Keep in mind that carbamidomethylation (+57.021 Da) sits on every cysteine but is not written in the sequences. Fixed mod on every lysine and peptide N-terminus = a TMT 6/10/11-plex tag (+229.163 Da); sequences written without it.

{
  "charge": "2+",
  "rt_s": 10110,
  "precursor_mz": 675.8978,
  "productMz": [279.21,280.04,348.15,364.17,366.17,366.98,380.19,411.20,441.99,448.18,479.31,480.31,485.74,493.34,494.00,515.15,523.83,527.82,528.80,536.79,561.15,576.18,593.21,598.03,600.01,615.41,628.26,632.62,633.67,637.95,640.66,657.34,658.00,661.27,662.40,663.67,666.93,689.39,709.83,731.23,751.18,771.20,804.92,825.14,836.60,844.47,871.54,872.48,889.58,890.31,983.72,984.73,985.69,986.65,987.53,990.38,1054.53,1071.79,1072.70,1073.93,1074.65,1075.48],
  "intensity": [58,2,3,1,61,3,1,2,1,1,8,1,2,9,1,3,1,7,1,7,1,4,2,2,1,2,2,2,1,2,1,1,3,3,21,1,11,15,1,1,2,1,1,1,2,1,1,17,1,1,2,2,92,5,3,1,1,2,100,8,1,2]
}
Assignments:
* 279.21 = y2 +PY
* 366.17 = y3 +S
* 479.31 = y4 +I
* 689.39 = y6 +PL
* 836.60 = y7 +F
* 662.40 = b4
* 872.48 = b6 +PL
* 985.69 = b7 +I
* 1072.70 = b8 +S
* 348.15 = y3-18
* 666.93 = precursor-18^2+
* 366.98 = y3 M+1
* 480.31 = y4 M+1
* 986.65 = b7 M+1
Best match: LTAFPLISPY
Confidence in the match: high
Competing matches: none close
Modified residues: only the fixed ones | Elemental formula: C64[13C]4H104N11[15N]O16 | Calculated mass: 1349.7798 Da | Mass error: +0.9 ppm | Source protein: Membrane carrier 1 (PAPYR_10343, B0F463) | Specificity: one end was not made by the enzyme | Order taken from the database: L1-A3, P5-L6, P9-Y10

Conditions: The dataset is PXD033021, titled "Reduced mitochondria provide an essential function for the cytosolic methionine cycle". The specimen is from Paratrimastix pyriformis. Sample details: material: cells; tmt channels: differential centrifugation subcellular fractions (LOPIT). The sample was digested using trypsin. Data were collected with CID fragmentation on Orbitrap Fusion. The fragment scans are low resolution (about ±0.5 m/z).